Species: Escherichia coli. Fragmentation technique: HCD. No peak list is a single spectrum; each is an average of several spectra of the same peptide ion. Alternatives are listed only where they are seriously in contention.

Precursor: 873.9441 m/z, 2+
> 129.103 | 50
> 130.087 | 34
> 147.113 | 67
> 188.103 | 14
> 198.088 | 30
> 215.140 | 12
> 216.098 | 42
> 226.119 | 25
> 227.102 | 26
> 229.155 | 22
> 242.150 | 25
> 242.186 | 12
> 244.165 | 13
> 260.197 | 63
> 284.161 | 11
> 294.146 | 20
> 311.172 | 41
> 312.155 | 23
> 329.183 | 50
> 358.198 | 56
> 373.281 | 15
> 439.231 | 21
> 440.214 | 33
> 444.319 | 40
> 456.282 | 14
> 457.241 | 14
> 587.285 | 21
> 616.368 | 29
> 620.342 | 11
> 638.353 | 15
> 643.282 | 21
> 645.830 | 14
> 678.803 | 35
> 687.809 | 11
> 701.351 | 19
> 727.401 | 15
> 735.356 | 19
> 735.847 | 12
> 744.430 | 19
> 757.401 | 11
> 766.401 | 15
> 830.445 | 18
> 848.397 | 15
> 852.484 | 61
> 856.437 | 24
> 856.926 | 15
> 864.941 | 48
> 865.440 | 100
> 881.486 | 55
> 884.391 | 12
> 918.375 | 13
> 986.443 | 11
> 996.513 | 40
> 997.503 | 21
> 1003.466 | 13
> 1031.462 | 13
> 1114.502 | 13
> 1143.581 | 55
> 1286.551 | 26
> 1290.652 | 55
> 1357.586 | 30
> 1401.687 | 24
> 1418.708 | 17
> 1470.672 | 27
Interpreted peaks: 147.11 y(1) +K; 260.20 y(2) +L; 373.28 y(3) +L; 444.32 y(4) +A; 616.37 y(6) +GD; 744.43 y(7) +Q; 881.49 y(8) +H; 996.51 y(9) +D; 1143.58 y(10) +F; 1290.65 y(11) +F; 645.83 y(11)++; 1418.71 y(12) +Q; 766.40 y(13)++ +I; 216.10 b(2) +QS; 329.18 b(3) +I; 457.24 b(4) +Q; 1003.47 b(8); 687.81 b(12)++; 129.10 y(1)-H2O; 130.09 y(1)-NH3; 242.19 y(2)-H2O; 727.40 y(7)-NH3; 1401.69 y(12)-NH3; 701.35 y(12)-NH3++; 757.40 y(13)-H2O++; 198.09 b(2)-H2O; 311.17 b(3)-H2O; 312.16 b(3)-NH3; 439.23 b(4)-H2O; 440.21 b(4)-NH3; 587.29 b(5)-NH3; 848.40 b(7)-H2O; 986.44 b(8)-NH3; 1114.50 b(9)-NH3; 1286.55 b(11)-NH3; 643.28 b(11)-H2O++; 1357.59 b(12)-NH3; 678.80 b(12)-H2O++; 1470.67 b(13)-NH3; 188.10 a(2); 864.94 parent-H2O++; 865.44 parent-NH3++; 242.15 int. IQ; 997.50 y(9) isotope
Peptide matches:
  QSIQFFDHQGDALLK | 99%
Mods: none | Share of listed intensity explained: 76% | Cleavages seen: 12 of 14